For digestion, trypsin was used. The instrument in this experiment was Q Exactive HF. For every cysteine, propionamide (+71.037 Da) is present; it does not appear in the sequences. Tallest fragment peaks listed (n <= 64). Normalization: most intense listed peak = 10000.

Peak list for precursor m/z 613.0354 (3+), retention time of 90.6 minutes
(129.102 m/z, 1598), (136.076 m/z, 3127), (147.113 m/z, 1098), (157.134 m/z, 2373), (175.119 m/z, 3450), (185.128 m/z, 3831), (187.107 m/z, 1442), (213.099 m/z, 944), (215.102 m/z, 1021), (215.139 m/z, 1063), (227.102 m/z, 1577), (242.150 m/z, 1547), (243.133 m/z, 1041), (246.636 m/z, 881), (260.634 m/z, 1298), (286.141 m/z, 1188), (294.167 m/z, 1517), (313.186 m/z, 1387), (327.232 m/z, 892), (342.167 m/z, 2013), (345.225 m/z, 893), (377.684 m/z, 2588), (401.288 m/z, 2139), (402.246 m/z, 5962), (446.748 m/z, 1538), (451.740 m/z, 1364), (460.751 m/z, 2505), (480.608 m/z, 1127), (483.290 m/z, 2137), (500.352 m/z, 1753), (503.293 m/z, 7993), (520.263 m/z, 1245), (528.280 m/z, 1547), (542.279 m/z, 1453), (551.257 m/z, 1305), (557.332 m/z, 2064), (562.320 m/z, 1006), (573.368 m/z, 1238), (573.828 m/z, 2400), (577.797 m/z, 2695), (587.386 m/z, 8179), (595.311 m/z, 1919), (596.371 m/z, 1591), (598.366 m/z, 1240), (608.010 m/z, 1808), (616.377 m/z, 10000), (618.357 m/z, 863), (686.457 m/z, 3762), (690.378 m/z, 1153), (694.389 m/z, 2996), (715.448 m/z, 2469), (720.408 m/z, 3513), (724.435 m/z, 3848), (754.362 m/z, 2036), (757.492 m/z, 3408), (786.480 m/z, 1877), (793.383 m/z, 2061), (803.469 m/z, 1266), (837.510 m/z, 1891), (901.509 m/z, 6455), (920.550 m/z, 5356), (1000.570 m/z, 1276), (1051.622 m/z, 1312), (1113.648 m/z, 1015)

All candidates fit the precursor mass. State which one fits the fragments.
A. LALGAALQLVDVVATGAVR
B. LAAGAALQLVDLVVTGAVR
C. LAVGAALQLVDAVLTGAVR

Candidate C.

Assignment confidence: 0.99
Matched peaks:
ion	m/z
a2	157.134
y1	175.119
b2	185.128
int(VD-CO)	187.107
int(VD)	215.102
int(LT)	215.139
int(LQ)	242.150
int(VDA)	286.141
int(ALQ)	313.186
y3	345.225
y4	402.246
b6	483.290
y5	503.293
y11 2+	557.332
b7	596.371
y6-H2O	598.366
y6	616.377
y7	715.448
b8	724.435
y8	786.480
b9	837.510
y9	901.509
y10	1000.570
b11	1051.622
y11	1113.648